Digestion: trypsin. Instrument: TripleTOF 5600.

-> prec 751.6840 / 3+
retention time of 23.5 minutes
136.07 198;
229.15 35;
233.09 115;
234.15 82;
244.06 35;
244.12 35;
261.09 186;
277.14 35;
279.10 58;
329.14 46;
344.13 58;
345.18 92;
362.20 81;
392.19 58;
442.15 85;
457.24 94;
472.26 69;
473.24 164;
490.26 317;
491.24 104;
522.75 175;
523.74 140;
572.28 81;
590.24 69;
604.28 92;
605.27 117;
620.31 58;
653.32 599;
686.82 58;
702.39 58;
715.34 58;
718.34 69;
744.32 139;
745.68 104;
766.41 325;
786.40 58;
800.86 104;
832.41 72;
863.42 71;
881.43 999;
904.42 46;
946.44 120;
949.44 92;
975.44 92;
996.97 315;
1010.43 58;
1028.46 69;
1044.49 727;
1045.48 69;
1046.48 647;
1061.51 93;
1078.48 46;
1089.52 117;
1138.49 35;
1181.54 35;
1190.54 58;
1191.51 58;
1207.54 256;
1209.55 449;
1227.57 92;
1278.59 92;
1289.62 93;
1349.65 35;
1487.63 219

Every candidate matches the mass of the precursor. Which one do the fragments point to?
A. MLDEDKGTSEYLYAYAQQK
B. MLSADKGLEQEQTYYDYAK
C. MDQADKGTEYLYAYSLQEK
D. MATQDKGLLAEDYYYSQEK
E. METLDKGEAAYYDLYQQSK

The answer is E, METLDKGEAAYYDLYQQSK. Matching the b and y ions to the spectrum gives 1 for A, 2 for B, 2 for C, 2 for D and 29 for E.

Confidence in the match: secure, 99%
Peaks accounted for: 881.43 [y7], 1044.49 [y8], 1046.48 [b10], 653.32 [y5], 1209.55 [b11], 766.41 [y6], 490.26 [y4], 996.97 [y17++], 1207.54 [y9], 1487.63 [b13], 136.07 [imm Y], 261.09 [b2], 522.75 [y8++], 473.24 [y4-NH3], 523.74 [b10++], 744.32 [b13++], 946.44 [b16++], 605.27 [b11++], 233.09 [a2], 745.68 [p-H2O+++], 800.86 [b14++], 1061.51 [y18++], 345.18 [y3-NH3], 604.28 [y9++], 975.44 [b9], 1278.59 [y10], 234.15 [y2], 362.20 [y3], 832.41 [y14++], 863.42 [y7-H2O], 472.26 [y4-H2O], 590.24 [b5], 718.34 [b6], 1028.46 [b10-H2O], 1190.54 [y9-NH3], 279.10 [internal-YD], 344.13 [b3-H2O], 686.82 [b12++], 329.14 [internal-GEAA], 904.42 [b8], 1349.65 [y11]